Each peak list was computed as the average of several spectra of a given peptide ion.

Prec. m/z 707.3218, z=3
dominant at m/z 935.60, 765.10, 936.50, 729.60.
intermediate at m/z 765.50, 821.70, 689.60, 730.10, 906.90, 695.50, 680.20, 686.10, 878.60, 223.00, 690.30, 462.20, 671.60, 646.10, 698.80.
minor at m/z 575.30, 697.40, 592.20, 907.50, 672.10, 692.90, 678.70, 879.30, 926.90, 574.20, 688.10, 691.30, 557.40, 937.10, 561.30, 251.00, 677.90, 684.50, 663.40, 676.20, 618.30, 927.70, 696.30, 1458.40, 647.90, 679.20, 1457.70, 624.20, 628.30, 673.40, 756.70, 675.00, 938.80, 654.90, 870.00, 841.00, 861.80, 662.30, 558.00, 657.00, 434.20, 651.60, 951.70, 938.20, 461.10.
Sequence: SYGGNLAPFDEEFSFHFR, fairly high, 90%
PTMs: none; Elemental formula: C99H130N24O29; Cleavages seen: 6 of 17; Protein: Probable circularly permuted 1,3-beta-glucanase P23A10.11c YJL171C (SPBP23A10.11c, Q9P7X4); Protein positions: 70-87; Protein's organism: Schizosaccharomyces pombe; Order not fixed by the main ion series: S1-Y2, P8-R18
Labelled peaks: a(2) (223.00), b(2) (251.00), b(5)-17 (462.20), b(6)-18 (574.20), b(6) (592.20), b(7) (663.40), y(11)^2 (729.60), y(12)^2 (765.10), y(13)^2 (821.70), y(14)^2 (878.60), y(15)^2 (906.90), y(16)^2 (935.60), y(11) (1457.70)

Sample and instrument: The sample was obtained from Schizosaccharomyces pombe. How were the ions fragmented? By CID. Fragment masses are of low resolution, good to about 0.5 m/z.